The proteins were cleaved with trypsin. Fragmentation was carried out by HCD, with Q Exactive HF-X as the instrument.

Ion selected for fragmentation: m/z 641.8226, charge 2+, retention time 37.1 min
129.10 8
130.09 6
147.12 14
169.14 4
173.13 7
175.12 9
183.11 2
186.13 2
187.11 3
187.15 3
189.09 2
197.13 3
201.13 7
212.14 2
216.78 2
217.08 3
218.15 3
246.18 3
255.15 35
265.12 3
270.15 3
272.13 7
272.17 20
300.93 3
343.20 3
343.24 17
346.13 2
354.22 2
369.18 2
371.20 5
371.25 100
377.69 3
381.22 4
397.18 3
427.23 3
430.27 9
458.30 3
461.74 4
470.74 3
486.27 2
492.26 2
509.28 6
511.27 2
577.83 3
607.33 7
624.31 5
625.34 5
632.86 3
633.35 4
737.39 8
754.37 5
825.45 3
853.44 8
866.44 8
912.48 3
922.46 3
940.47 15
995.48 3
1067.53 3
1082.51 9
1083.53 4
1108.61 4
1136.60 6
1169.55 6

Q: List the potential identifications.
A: LSSEELDGAYAK (confidence 0.99)

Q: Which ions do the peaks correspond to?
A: 147.12 y1+; 218.15 y2+; 381.22 y3+; 509.28 y5+; 624.31 y6+; 737.39 y7+; 866.44 y8+; 995.48 y9+; 1082.51 y10+; 1169.55 y11+; 201.13 b2+; 129.10 y1-H2O+; 130.09 y1-NH3+; 183.11 b2-H2O+; 270.15 b3-H2O+; 173.13 a2+

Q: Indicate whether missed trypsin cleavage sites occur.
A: Zero missed sites.

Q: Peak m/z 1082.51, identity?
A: It is y10+ at m/z 1082.51: the last 10 residues (SEELDGAYAK), charge 1+.

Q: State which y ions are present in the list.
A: y1, y2, y3, y5, y6, y7, y8, y9, y10 and y11.

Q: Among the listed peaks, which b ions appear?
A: b2.